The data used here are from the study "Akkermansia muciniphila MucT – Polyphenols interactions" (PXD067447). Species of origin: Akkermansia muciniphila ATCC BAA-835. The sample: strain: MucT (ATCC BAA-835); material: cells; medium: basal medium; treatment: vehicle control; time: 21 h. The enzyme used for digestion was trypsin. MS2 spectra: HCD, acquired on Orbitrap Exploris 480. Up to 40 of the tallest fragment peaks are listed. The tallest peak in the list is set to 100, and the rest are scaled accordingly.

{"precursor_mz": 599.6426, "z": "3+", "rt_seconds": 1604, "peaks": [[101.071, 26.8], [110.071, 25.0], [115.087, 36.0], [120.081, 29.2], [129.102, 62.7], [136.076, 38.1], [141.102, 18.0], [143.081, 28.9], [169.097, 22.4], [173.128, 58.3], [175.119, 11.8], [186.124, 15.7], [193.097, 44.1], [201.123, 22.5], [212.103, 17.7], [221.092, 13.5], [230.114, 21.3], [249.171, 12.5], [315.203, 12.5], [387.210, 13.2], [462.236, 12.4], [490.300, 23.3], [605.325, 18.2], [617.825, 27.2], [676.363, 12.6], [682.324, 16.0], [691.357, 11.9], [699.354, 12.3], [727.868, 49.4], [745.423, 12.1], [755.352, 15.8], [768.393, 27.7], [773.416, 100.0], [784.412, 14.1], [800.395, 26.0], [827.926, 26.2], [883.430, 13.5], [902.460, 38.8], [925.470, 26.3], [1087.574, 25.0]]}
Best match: AASLGYFGKEPADLTTR [very high]
PTMs: none; Theoretical neutral mass: 1795.9105 Da; Mass error: -2.5 ppm; Intensity explained: 72%; Bond coverage: 12 of 16; From protein: Glycosyl transferase family 51 (Amuc_2122, B2UPQ3); Protein positions: 207-223; Taxon: Akkermansia muciniphila; Measured neutral mass: 1795.906 Da; Order taken from the database: G8-K9, L14-T16
Interpreted peaks:
* 175.119 = y1
* 490.300 = y4
* 605.325 = y5
* 676.363 = y6
* 773.416 = y7
* 387.210 = y7++
* 902.460 = y8
* 1087.574 = y10
* 617.825 = y11++
* 699.354 = y12++
* 727.868 = y13++
* 784.412 = y14++
* 827.926 = y15++
* 143.081 = b2
* 230.114 = b3
* 212.103 = b3-H2O
* 115.087 = a2
* 141.102 = int. PA-CO
* 169.097 = int. PA
* 173.128 = int. SL-CO
* 186.124 = int. GK
* 193.097 = int. GY-CO
* 201.123 = int. SL
* 221.092 = int. GY
* 462.236 = int. FGKE
* 120.081 = imm. F
* 136.076 = imm. Y